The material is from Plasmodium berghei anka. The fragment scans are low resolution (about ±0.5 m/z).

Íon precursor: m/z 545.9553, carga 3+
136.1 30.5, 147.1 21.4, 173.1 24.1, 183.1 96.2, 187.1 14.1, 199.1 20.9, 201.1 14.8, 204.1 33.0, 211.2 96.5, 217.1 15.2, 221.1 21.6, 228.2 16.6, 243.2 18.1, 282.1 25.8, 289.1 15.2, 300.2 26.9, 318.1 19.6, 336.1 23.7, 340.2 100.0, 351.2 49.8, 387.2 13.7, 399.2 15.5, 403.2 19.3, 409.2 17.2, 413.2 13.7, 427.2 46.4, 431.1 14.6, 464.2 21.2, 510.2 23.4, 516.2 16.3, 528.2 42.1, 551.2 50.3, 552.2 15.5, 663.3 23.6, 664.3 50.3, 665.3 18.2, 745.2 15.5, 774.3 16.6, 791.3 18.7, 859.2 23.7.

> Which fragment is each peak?
- 147.1: y1 +K
- 204.1: y2 +G
- 351.2: y3 +F
- 464.2: y4 +I
- 551.2: y5 +S
- 664.3: y6 +I
- 228.2: b2 +LN
- 516.2: b4 +C[+57.0215]K
- 859.2: b7 +NDN
- 745.2: b6 or b13++
- 552.2: y5 13C
- 665.3: y6 13C

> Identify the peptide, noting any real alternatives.
LNC[+57.0215]KNDNIISIFGK
Conf.: 99%
Not ruled out: none found